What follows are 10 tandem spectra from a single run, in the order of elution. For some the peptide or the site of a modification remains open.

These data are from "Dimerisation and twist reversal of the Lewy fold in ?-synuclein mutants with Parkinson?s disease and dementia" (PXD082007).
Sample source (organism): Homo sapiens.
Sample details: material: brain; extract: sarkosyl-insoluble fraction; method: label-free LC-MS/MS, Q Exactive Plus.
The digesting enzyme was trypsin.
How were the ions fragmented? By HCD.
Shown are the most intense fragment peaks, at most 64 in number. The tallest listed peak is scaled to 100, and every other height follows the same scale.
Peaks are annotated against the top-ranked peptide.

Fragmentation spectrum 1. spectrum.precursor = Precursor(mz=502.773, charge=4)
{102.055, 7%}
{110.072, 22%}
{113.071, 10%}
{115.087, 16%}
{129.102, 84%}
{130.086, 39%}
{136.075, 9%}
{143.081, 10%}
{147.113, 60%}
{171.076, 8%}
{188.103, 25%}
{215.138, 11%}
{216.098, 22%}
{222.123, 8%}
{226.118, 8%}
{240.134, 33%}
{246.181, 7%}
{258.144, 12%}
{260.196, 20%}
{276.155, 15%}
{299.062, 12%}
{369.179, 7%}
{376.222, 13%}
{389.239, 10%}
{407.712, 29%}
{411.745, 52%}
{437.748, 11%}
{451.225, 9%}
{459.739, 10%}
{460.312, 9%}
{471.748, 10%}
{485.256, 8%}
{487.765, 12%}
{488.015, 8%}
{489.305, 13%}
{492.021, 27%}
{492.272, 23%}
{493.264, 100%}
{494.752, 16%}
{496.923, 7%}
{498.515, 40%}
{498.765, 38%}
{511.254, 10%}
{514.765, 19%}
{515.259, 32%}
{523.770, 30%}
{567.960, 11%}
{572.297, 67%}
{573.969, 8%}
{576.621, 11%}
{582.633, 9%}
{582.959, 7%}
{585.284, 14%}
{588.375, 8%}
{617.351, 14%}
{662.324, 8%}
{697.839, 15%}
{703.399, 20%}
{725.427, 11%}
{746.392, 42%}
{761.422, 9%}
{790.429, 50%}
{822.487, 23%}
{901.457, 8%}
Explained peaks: y1 +K (147.113), y2 +V (246.181), y4 +LT (460.312), y7 +GAH (725.427), y8 +P (822.487), y8++ (411.745), b7++ (407.712), b8 +S (901.457), b8++ (451.225), b9++ +Q (515.259), y1-H2O (129.102), y1-NH3 (130.086), b10-NH3++ (585.284), b12-NH3++ (662.324), b13-NH3++ (697.839), prec-NH3++++ (498.515), PGA internal (226.118), AVS-H2O internal (240.134), AVS internal (258.144), immonium E (102.055), immonium H (110.072), prec-NH3++++ iso1 (498.765)
Possible peptides:
1. RAVSREDSQR[+0.9840]PGAHLTVK (unlikely, 30%)
2. RAVSREDSQRPGAHLTVK at M+1 (unlikely, 5%)

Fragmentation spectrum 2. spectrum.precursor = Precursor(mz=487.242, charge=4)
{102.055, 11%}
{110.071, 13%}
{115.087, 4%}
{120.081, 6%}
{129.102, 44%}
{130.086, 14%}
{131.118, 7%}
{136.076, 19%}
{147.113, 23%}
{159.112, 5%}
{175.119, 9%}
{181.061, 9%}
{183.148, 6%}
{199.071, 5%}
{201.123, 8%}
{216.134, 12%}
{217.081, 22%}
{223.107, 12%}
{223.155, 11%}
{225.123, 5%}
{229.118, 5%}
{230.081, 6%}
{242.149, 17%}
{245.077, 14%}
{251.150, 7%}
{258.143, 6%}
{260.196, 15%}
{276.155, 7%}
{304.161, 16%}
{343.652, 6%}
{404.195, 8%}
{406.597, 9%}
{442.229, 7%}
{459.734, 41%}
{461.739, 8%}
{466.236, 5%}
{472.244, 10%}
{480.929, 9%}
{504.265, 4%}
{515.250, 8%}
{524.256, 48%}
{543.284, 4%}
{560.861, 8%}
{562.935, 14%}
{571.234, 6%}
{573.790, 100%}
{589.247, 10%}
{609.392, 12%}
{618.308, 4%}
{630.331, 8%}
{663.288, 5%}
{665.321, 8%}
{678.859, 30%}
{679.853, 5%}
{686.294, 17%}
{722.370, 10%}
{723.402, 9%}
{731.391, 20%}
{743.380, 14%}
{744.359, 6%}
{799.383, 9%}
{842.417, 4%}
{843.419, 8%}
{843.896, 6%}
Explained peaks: y1 +R (175.119), y2 +E (304.161), y5 +TEE (663.288), y7++ +VR (459.734), y8++ +E (524.256), y9++ +V (573.790), y10++ +I (630.331), y11++ +P (678.859), y12++ +E (743.380), b2 +DE (245.077), b5 +SKE (589.247), b6 +P (686.294), b6++ (343.652), b7 +I (799.383), y8-H2O++ (515.250), b5-H2O (571.234), a2 (217.081), VE-CO internal (201.123), SK internal (216.134), VE internal (229.118), KE internal (258.143), SKEP internal (442.229), immonium E (102.055)
Possible peptides:
1. DESKEPIVEVRTEEER at M+1 (confident, 99%)
Formula: C80H133N23O33

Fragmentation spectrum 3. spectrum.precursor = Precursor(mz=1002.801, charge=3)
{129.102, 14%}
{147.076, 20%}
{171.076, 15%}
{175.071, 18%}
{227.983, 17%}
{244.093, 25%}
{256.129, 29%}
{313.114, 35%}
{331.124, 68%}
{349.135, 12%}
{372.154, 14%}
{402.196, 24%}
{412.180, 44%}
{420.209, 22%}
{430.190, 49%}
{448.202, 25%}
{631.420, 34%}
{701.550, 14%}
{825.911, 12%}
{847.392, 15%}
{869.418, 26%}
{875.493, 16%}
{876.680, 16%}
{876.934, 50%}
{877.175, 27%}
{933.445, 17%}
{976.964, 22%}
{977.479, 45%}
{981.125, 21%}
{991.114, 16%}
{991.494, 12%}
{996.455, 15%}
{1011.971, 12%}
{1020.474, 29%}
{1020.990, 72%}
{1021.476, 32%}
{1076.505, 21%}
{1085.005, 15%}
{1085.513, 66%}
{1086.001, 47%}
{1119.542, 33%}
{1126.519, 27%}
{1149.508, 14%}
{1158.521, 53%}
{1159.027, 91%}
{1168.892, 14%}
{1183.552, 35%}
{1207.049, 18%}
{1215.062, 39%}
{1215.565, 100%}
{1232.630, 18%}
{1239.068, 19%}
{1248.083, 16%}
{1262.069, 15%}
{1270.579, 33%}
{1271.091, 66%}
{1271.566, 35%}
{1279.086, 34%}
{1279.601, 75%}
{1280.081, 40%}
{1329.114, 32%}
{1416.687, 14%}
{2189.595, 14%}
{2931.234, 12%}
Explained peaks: y5 (631.420), y7 +ED (875.493), y9 +ED (1119.542), y10 +I (1232.630), y16++ (933.445), y17++ +S (976.964), y18++ +S (1020.474), y19++ +E (1085.005), y20++ +M[+15.9949] (1158.521), y21++ +L (1215.062), y22++ +Q (1279.086), b2 +SS (175.071), b4 +SS (349.135), b5 +V (448.202), y1-H2O (129.102), y18-NH3++ (1011.971), y19-NH3++ (1076.505), y20-CH4SO++ (1126.519), y20-H2O++ (1149.508), y22-NH3++ (1270.579), b3-H2O (244.093), b4-H2O (331.124), b5-H2O (430.190), a2 (147.076), a5 (420.209), prec-NH3+++ (996.455), SSVQ internal (402.196), y19++ iso1 (1085.513), y20++ iso1 (1159.027), y21++ iso1 (1215.565), y22-NH3++ iso1 (1271.091)
Possible peptides:
1. SSSSVQLM[+15.9949]ESSESTNTTIEDEDTKVRK at M+2 (probable, 95%)
Formula: C119H202N34O54S

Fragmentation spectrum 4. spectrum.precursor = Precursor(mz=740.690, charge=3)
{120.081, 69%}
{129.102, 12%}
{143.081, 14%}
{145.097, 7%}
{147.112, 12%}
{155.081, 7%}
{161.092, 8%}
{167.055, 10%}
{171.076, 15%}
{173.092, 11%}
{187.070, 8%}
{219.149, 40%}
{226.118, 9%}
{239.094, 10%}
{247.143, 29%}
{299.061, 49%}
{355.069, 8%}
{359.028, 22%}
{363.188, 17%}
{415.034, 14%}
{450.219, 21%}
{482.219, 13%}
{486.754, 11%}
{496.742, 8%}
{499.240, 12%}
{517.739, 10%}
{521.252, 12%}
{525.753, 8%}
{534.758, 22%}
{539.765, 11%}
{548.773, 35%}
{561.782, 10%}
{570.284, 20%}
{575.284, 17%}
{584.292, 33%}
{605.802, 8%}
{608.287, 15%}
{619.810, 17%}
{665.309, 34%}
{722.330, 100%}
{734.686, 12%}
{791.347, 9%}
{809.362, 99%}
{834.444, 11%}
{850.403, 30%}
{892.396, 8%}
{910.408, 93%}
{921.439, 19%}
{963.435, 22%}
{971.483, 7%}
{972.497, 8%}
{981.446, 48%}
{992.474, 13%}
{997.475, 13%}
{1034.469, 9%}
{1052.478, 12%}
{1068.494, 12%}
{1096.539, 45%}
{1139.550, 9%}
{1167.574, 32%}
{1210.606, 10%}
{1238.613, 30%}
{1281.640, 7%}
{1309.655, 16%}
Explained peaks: y1 +K (147.112), y3 +SE (363.188), y4 +S (450.219), y5 +A (521.252), y6 +S (608.287), y7 +G (665.309), y8 +G (722.330), y9 +S (809.362), y10 +T (910.408), y11 +A (981.446), y12 +A (1052.478), b2 +VF (247.143), b8 (834.444), b10 +FD (1096.539), b10++ (548.773), b11 +A (1167.574), b11++ (584.292), b12 +A (1238.613), b12++ (619.810), b13 +A (1309.655), y1-H2O (129.102), y3-H2O++ (173.092), y9-H2O (791.347), y10-H2O (892.396), y11-H2O (963.435), y11-H2O++ (482.219), y12-H2O (1034.469), y12-H2O++ (517.739), b10-H2O++ (539.765), b11-H2O++ (575.284), a2 (219.149), prec-NH3+++ (734.686), AA internal (143.081), DA internal (187.070), immonium F (120.081)
Possible peptides:
1. VFSVRGTSFDAAATSGGSASSEK at M+1 (confident, 99%)
Formula: C93H147N27O36

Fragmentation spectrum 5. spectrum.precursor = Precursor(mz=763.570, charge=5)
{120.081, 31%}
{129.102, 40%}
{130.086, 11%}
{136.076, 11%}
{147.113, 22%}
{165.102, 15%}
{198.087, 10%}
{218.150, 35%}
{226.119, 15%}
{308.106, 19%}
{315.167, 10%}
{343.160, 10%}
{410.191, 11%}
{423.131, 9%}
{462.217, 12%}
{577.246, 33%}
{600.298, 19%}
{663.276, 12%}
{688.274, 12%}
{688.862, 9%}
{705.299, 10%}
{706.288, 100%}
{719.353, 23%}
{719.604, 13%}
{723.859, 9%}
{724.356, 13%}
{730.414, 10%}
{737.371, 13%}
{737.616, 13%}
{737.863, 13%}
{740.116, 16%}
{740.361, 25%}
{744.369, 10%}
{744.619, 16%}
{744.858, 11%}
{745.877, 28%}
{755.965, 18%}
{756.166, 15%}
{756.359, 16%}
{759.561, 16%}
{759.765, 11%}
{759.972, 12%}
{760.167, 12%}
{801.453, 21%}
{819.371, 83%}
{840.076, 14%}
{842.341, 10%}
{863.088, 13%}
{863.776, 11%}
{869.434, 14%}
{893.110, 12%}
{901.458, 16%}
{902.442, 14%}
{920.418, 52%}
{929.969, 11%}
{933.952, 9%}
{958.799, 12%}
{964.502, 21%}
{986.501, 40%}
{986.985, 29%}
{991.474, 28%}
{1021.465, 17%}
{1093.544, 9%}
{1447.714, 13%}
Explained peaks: y1 +K (147.113), y2 +A (218.150), y4 +ED (462.217), y5 +D (577.246), y6 +E (706.288), y7 +I (819.371), y7++ (410.191), y8 +T (920.418), y9 +T (1021.465), b4 (343.160), b6 +KE (600.298), b13++ (688.862), b14++ +N (745.877), b17++ +PVD (901.458), b18++ +G (929.969), b19++ +I (986.501), b24+++ (840.076), y1-H2O (129.102), y1-NH3 (130.086), y3-H2O (315.167), y6-H2O (688.274), b14-NH3++ (737.371), prec-NH3^5 (759.561), PQ internal (226.119), prec-NH3^5 iso1 (759.765), prec-NH3^5 iso2 (759.972), prec-NH3^5 iso3 (760.167)
Possible peptides:
1. ADGVKEPQTTVIHNPVDGIKESSDSANTTIEDEDAK at M+3 (probable, 85%)
Formula: C158H256N44O65

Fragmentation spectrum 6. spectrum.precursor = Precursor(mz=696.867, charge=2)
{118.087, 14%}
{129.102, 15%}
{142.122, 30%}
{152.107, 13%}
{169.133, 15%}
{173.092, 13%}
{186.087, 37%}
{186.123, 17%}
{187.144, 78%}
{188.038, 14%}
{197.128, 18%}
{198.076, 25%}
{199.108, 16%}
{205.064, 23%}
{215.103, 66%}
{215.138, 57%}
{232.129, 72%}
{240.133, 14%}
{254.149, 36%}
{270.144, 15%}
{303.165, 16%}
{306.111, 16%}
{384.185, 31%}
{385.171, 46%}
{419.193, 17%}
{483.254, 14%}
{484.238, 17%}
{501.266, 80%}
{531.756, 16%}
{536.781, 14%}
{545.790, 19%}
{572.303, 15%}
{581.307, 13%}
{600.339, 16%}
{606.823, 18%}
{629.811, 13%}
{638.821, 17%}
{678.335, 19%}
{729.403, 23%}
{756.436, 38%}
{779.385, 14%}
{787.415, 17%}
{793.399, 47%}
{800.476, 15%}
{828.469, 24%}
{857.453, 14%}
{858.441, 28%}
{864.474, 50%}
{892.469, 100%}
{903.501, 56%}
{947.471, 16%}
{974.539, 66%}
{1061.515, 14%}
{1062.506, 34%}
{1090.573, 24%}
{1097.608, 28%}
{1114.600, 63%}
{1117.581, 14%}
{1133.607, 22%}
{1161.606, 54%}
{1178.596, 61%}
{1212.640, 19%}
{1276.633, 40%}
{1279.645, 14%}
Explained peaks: y1 +V (118.087), y2 +N (232.129), y3 +A (303.165), y5 +PT (501.266), y6 +V (600.339), y7 +R (756.436), y8 +F (903.501), y9 +A (974.539), y11 +GM[+15.9949] (1178.596), y12 +T (1279.645), b2 +LT (215.138), b4 +GM[+15.9949] (419.193), b7 +AFR (793.399), b8 +V (892.469), b10 +PT (1090.573), b10++ (545.790), b11 +A (1161.606), b11++ (581.307), y2-NH3 (215.103), y5-H2O (483.254), y5-NH3 (484.238), y11-CH4SO (1114.600), b2-H2O (197.128), b3-H2O (254.149), b7-CH4SO (729.403), b8-CH4SO (828.469), b10-H2O++ (536.781), b11-CH4SO (1097.608), b11-H2O++ (572.303), b12-NH3++ (629.811), a2 (187.144), a8 (864.474), a11 (1133.607), TA internal (173.092), AN internal (186.087), PT internal (199.108), GM[+15.9949] internal (205.064), PTA internal (270.144), TGM[+15.9949] internal (306.111), PTAN internal (384.185)
Possible peptides:
1. LTGM[+15.9949]AFRVPTANV (confident, 99%)
Formula: C61H101N17O18S

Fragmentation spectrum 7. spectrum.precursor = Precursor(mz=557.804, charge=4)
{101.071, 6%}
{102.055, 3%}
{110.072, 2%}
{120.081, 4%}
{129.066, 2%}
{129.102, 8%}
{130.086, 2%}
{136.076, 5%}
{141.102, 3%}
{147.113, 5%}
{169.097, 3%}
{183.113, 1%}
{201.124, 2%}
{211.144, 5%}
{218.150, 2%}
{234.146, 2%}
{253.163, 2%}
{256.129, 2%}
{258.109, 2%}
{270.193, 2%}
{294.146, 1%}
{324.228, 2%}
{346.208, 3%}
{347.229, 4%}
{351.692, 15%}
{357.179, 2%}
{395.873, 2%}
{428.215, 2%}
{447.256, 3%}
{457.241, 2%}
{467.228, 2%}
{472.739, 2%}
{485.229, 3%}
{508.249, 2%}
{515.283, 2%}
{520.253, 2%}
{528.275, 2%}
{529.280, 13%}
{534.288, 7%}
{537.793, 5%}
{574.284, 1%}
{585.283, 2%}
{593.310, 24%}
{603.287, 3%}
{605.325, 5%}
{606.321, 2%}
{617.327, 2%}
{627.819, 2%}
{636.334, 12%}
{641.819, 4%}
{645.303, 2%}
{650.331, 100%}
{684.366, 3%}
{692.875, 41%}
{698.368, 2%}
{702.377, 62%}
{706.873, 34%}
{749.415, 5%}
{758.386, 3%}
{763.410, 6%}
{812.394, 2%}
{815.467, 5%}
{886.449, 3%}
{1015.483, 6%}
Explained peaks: y1 +K (147.113), y2 +S (234.146), y5 +EKN (605.325), y6 +P (702.377), y6++ (351.692), y8 +PS (886.449), y9++ +E (508.249), y12+++ +EPK (457.241), b14++ (763.410), y1-H2O (129.102), y1-NH3 (130.086), y6-H2O (684.366), b5-NH3 (534.288), PKEPSP internal (636.334), immonium E (102.055)
Possible peptides:
1. VPKPEPIPEPKEPSPEKNSK at M+1 (probable, 85%)
Formula: C100H163N25O32

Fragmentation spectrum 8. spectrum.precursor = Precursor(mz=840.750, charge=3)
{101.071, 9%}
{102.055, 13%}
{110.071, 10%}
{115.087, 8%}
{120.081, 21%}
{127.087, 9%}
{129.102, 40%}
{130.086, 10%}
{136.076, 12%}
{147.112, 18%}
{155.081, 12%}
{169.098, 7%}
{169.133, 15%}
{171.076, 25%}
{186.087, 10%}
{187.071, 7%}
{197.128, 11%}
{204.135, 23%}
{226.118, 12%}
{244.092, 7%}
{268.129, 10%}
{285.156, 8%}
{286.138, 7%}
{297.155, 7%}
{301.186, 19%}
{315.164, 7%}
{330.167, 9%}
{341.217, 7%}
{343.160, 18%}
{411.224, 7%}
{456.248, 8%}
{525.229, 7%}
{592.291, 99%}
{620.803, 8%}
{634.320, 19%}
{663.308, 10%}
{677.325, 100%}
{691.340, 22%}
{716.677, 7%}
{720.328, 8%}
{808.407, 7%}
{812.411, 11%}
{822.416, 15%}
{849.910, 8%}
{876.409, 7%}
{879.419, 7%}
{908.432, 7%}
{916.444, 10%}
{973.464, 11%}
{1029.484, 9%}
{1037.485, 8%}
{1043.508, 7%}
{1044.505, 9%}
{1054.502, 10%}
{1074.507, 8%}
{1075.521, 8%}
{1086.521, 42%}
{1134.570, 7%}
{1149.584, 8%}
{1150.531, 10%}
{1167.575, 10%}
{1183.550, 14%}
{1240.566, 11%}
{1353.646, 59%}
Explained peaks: y1 +K (147.112), y2 +G (204.135), y6 (634.320), y7 +G (691.340), y9 +PQ (916.444), y10 +G (973.464), y11 +P[+15.9949] (1086.521), y12++ +P (592.291), y13++ +G (620.803), y14 +P[+15.9949] (1353.646), y14++ (677.325), b3 +GDI (286.138), b4 +G (343.160), b5 +I (456.248), b12 (1054.502), y1-H2O (129.102), y1-NH3 (130.086), b3-H2O (268.129), b12-NH3 (1037.485), b13-H2O (1149.584), a4 (315.164), GP-CO internal (127.087), GP internal (155.081), P[+15.9949]G internal (171.076), QG internal (186.087), GE internal (187.071), PQ internal (226.118), EN internal (244.092), NGL internal (285.156), IGIG internal (341.217), immonium Q (101.071), immonium E (102.055), immonium Y (136.076)
Possible peptides:
1. GDIGIGIAGENGLP[+15.9949]GPP[+15.9949]GPQGPP[+15.9949]GYGK (likely, 70%)

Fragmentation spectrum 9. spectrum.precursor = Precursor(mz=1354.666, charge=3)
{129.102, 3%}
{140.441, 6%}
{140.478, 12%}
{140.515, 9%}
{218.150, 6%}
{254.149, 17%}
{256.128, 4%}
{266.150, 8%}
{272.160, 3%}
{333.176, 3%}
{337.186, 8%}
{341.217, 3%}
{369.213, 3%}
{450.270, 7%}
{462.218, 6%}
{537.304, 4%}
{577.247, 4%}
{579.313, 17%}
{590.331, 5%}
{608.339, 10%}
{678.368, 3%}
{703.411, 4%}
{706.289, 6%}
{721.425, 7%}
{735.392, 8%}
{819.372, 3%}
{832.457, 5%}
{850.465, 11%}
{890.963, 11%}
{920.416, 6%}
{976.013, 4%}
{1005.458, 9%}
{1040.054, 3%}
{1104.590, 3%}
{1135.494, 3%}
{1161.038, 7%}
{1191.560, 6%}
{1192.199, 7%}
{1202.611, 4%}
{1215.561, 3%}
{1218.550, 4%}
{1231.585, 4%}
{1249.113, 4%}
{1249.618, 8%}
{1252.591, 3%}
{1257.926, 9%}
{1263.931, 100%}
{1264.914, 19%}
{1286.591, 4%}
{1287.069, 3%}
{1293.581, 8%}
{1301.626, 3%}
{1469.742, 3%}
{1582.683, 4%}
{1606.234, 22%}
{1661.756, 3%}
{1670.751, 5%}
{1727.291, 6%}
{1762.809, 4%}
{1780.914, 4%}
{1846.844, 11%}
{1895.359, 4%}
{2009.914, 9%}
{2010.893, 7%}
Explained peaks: y2 +AK (218.150), y3 +D (333.176), y4 +E (462.218), y5 +D (577.247), y6 +E (706.289), y7 +I (819.372), y8 +T (920.416), y12 (1293.581), y15 +SSD (1582.683), y19 (2009.914), y19++ (1005.458), y22++ +PVD (1161.038), y24++ +HN (1286.591), b3 +GTL (272.160), b4 +P (369.213), b6 +PA (537.304), b7 +A (608.339), b8 +L (721.425), b9 +E (850.465), y1-H2O (129.102), b3-H2O (254.149), b7-H2O (590.331), b8-H2O (703.411), b9-H2O (832.457), a4 (341.217), PPA internal (266.150), PPAA internal (337.186), PPAAL internal (450.270), PPAALE internal (579.313)
Possible peptides:
1. GTLPPAALEPQTTVIHNPVDGIKESSDSANTTIEDEDAK at M+1 (probable, 85%)
2. GTLPPAALEPQTTVIHN[+0.9840]PVDGIKESSDSANTTIEDEDAK (unlikely, 10%)
Formula: C172H278N46O67

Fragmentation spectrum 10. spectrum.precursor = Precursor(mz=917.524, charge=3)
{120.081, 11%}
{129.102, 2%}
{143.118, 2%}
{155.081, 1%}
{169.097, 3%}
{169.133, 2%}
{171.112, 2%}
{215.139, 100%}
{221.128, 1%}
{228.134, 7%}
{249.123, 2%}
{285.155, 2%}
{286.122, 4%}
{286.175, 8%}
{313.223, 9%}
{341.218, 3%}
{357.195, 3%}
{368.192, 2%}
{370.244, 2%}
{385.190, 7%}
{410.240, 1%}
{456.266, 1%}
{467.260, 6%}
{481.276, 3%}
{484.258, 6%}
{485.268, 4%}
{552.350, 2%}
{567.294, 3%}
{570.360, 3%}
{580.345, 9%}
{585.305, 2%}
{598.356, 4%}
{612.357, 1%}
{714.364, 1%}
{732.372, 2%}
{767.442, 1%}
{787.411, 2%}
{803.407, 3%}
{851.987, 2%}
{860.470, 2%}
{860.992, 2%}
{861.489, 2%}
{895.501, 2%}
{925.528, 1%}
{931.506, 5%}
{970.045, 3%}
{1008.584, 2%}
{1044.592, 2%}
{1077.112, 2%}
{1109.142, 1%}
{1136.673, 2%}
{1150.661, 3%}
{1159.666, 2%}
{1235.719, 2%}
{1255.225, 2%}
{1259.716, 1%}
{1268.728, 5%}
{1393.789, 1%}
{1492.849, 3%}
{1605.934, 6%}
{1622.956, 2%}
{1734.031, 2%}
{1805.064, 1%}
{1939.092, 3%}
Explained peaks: y2 +PV (215.139), y3 +A (286.175), y21++ (1077.112), b2 +IG (171.112), b3 +G (228.134), b4 +I (341.218), b7 +GTV (598.356), b13 (1235.719), b15 +TG (1393.789), b16 +V (1492.849), b17 +L (1605.934), b18 +K (1734.031), b23++ (1109.142), b24++ +T (1159.666), b26++ +FA (1268.728), y19-H2O (1939.092), y19-H2O++ (970.045), b6-H2O (481.276), b7-H2O (580.345), b24-H2O++ (1150.661), b26-H2O++ (1259.716), a2 (143.118), a4 (313.223), a7 (570.360), PG internal (155.081), AP internal (169.097), TF-CO internal (221.128), TF internal (249.123), GGIG internal (285.155), PGM internal (286.122), PGMV internal (385.190), PGMVV internal (484.258), PGMVVT internal (585.305), immonium F (120.081)
Possible peptides:
1. IGGIGTVPVGRVETGVLKPGMVVTFAPV (probable, 90%)
Formula: C126H212N32O34S